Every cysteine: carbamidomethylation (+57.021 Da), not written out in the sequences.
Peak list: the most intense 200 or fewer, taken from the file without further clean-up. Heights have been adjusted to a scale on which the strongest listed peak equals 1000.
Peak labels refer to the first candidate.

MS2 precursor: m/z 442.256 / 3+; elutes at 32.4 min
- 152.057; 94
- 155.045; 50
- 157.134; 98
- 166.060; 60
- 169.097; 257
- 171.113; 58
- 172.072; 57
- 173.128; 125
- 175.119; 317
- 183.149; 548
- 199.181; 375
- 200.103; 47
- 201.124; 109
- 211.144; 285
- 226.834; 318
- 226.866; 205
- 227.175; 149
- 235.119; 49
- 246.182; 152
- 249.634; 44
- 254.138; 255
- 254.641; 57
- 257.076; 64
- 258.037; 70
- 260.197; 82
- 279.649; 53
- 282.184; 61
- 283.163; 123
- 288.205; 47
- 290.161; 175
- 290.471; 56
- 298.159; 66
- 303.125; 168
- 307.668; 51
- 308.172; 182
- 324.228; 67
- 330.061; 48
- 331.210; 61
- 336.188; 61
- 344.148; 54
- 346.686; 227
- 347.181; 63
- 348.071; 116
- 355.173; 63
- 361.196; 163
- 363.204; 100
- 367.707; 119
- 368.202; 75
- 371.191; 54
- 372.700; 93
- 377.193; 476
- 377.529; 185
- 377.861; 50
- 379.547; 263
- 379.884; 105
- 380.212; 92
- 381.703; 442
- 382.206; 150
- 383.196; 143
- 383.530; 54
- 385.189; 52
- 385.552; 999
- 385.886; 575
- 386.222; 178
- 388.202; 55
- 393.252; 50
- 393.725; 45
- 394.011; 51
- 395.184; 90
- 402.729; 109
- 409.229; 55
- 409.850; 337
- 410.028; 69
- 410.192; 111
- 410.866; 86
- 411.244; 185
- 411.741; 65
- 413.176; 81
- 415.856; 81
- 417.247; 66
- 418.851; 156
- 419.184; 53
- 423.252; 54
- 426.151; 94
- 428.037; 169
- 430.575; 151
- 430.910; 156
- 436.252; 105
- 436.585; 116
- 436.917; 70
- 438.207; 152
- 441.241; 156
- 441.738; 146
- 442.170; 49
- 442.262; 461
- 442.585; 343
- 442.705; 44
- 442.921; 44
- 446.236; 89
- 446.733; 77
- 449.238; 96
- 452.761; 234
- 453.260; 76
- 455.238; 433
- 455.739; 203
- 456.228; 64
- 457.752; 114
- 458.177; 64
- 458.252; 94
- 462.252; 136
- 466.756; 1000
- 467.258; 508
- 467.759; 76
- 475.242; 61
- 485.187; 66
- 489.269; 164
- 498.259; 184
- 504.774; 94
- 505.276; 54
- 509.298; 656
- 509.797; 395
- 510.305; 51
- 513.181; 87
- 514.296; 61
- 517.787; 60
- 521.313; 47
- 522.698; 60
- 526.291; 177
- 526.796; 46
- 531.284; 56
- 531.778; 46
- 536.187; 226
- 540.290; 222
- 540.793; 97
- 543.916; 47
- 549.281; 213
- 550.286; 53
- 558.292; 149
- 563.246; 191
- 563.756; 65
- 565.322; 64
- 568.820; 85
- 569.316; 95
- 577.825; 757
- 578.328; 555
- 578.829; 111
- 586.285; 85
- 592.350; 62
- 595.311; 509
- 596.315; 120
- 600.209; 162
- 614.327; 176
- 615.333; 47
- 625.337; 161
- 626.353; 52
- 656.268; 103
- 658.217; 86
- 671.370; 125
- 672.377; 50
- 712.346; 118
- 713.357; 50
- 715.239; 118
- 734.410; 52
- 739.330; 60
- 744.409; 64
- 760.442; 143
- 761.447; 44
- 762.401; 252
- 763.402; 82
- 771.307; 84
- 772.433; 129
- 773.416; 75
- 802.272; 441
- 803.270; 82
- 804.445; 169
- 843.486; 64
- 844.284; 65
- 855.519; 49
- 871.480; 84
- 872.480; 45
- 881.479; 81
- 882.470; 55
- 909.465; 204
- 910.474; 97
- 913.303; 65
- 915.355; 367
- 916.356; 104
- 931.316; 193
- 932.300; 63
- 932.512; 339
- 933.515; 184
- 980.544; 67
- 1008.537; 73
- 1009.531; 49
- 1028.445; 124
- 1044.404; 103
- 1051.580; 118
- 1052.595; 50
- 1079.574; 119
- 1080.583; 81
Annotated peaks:
- y2, 246.182
- y3, 393.252
- y4, 521.313
- y5, 592.350
- y7, 760.442
- y9++, 509.298
- y10++, 577.825
- y10+++, 385.552
- b2, 171.113
- b3, 308.172
- b5, 565.322
- b5++, 283.163
- b8, 804.445
- b8++, 402.729
- b9, 932.512
- b9++, 466.756
- b10, 1079.574
- b10++, 540.290
- y10-H2O++, 568.820
- y10-NH3++, 569.316
- b3-H2O, 290.161
- b8-H2O++, 393.725
- b9-H2O++, 457.752
- b10-H2O++, 531.284
- b10-NH3++, 531.778
- a10, 1051.580
- prec-H2O+++, 436.252
- prec-NH3+++, 436.585
- internal-PAAQFV, 614.327
- y10+++ iso1, 385.886
- y10+++ iso2, 386.222
- prec-NH3+++ iso1, 436.917
- b9-H2O++ iso1, 458.252
- b9++ iso1, 467.258
- b9++ iso2, 467.759
- y9++ iso1, 509.797
- b10++ iso1, 540.793
- y10++ iso1, 578.328
- y10++ iso2, 578.829
- internal-PAAQFV iso1, 615.333
- y7 iso1, 761.447
- b9 iso1, 933.515
- b10 iso1, 1080.583
Sequence: GLHTRPAAQFVK
Est. probability: 95%
Modified residues: none
Molecular formula: C60H97N19O15
Calculated mass: 1323.7412 Da
Matched intensity: 32%
Bonds covered: 7 of 11
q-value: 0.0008
Source protein: Phosphocarrier protein HPr (ptsH, P0AA06)
Location: 13-24
Measured neutral mass: 1323.746 Da

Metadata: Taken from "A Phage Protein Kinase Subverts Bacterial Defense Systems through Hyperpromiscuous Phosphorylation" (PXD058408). The sample was sourced from Escherichia coli. Conditions of this sample: material: cells. Enzymatic digestion was performed using trypsin. Acquired with HCD fragmentation.